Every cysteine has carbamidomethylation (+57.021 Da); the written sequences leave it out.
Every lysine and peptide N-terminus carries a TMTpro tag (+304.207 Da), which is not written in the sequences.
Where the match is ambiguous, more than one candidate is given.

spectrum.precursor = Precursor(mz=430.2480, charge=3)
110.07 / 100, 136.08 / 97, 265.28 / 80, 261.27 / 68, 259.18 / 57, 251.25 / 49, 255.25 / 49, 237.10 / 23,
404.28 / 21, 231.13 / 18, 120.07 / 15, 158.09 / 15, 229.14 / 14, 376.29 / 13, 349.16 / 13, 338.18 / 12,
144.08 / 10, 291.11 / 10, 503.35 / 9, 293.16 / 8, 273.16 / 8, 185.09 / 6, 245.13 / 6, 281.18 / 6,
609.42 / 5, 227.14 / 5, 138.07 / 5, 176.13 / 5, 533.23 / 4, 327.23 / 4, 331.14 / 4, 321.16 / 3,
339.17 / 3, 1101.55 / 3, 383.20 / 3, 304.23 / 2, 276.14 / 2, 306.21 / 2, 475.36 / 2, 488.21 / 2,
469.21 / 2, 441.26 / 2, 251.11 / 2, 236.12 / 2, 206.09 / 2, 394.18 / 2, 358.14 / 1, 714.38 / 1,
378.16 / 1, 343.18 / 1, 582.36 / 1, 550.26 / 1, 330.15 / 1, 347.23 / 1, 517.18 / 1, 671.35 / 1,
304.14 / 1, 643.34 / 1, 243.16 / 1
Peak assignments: y2 338.18 | y4 550.26 | b1 404.28 | b2 503.35 | y1-NH3 158.09 | y2-NH3 321.16 | y4-NH3 533.23 | a1 376.29 | a2 475.36 | H immonium 110.07 | Y immonium 136.08
Leading candidate: VVVHPDYR [0.90]
Mods: only the fixed ones | Precursor mass error: -3.0 ppm | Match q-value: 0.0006 | Precursor neutral mass: 1287.722 Da

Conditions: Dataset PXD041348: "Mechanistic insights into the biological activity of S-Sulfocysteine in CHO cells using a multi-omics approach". Sampled organism(s): Cricetulus griseus. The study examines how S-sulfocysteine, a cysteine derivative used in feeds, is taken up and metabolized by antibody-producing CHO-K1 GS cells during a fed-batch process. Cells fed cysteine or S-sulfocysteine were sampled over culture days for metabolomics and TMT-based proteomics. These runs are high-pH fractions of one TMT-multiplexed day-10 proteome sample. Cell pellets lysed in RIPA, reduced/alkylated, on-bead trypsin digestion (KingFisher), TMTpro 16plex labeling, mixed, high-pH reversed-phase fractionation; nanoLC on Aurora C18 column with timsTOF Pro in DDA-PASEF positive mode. Conditions of this sample: run type: fraction series; strain: CHO-K1 GS; material: cells; extract: tryptic peptides, high pH reversed-phase fraction; fraction: fraction 2. Peptides were generated by digestion with trypsin. Measured on timsTOF Pro.